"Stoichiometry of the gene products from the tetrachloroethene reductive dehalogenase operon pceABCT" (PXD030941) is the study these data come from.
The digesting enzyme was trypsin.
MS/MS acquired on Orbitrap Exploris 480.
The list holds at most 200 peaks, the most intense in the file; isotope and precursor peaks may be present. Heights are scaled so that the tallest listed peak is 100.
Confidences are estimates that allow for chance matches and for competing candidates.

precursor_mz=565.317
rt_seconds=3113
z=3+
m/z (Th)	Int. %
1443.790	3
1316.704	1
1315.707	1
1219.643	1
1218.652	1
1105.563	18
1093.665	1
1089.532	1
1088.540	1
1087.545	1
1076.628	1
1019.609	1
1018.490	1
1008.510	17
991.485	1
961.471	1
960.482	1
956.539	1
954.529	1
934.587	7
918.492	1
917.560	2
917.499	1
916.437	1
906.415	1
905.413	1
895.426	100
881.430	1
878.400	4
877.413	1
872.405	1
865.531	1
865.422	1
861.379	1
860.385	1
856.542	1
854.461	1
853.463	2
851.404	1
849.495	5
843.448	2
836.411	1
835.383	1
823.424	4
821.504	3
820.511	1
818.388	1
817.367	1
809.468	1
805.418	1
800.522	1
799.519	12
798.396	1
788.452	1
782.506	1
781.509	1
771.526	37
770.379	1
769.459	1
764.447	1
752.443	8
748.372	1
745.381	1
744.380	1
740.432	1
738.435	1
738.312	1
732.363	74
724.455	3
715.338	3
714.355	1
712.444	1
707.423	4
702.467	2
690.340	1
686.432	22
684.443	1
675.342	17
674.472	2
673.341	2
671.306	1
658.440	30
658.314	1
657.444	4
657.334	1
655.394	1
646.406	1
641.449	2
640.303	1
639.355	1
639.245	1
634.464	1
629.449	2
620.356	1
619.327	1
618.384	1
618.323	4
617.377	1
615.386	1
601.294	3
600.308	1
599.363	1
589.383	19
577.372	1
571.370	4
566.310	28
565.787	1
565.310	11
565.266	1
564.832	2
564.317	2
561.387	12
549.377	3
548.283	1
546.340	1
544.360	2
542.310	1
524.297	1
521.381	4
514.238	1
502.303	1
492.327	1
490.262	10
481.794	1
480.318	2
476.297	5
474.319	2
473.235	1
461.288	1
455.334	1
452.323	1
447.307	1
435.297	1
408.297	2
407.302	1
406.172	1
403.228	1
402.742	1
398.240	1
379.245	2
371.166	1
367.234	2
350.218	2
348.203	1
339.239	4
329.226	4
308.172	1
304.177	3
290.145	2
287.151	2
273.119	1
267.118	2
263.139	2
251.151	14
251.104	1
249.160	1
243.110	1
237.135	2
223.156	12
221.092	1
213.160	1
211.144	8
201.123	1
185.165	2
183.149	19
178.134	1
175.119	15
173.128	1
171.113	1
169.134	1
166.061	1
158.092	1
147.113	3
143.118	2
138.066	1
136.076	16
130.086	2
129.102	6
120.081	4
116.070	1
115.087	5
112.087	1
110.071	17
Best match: HIKPLPIYGGQSIDR
Match confidence: very strong, 99%
PTMs: none
Molecular formula: C77H124N22O21
Calculated mass: 1692.9311 Da
Backbone bonds with an ion: 13 of 14
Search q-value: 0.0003
Neutral mass: 1692.929 Da
Residues the ladder does not order: H1-I2
Peak annotations:
mz,ion
110.071,H immonium
112.087,R-NH3 immonium
136.076,Y immonium
158.092,y1-NH3+
173.128,internal-SI-CO
175.119,y1+
183.149,internal-PL-CO
201.123,internal-SI
211.144,internal-PL
221.092,internal-YG
223.156,a2+
243.110,internal-GGQ
251.151,b2+
273.119,y2-NH3+
290.145,y2+
339.239,internal-IKP
379.245,b3+
403.228,y3+
406.172,internal-YGGQ
452.323,internal-IKPL
473.235,y4-NH3+
476.297,b4+
481.794,b8++
490.262,y4+
561.387,a5+
571.370,b5-H2O+
589.383,b5+
600.308,y5-H2O+
601.294,y5-NH3+
618.323,y5+
619.327,y5+ 13C
657.334,y6-H2O+
658.314,y6-NH3+
658.440,a6+
675.342,y6+
686.432,b6+
714.355,y7-H2O+
715.338,y7-NH3+
732.363,y7+
771.526,a7+
781.509,b7-H2O+
782.506,b7-H2O+ 13C
799.519,b7+
800.522,b7+ 13C
877.413,y8-H2O+
878.400,y8-NH3+
895.426,y8+
991.485,y9-NH3+
1008.510,y9+
1019.609,b9+
1076.628,b10+
1087.545,y10-H2O+
1088.540,y10-H2O+ 13C
1105.563,y10+
1218.652,y11+
1315.707,y12+
1316.704,y12+ 13C
1443.790,y13+